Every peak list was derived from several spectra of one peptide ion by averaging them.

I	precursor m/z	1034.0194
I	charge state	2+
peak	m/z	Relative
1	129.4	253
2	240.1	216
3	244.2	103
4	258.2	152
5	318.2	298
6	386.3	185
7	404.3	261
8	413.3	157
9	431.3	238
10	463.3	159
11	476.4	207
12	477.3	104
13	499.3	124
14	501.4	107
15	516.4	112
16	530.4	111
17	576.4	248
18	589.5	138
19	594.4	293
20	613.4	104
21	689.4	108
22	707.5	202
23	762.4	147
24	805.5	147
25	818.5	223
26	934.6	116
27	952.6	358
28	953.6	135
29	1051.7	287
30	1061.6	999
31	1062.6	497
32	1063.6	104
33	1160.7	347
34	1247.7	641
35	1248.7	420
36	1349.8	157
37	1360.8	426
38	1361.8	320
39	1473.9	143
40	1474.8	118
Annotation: 1061.6 = y11; 1247.7 = y13; 1062.6 = y11 isotope; 1360.8 = y14; 1248.7 = y13 isotope; 952.6 = y19(2+); 1160.7 = y12; 1361.8 = y14 isotope; 594.4 = b5; 404.3 = y4; 576.4 = b5-H2O; 818.5 = y8; 707.5 = b6; 386.3 = y4-H2O; 258.2 = y3-NH3; 1473.9 = y15; 1474.8 = y15 isotope; 689.4 = b6-H2O
Peptide call: YLMGEILSVGADVSEVEAGK (90%)
PTMs: none
Calculated mass: 2066.0242 Da
Bond coverage: 8 of 19
Order not shown by the fragments: L2-E5, G10-D12, V13-V16, E17-K20

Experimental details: The material is from Zea mays. Fragmented using HCD. Fragment m/z values are accurate only to about 0.5.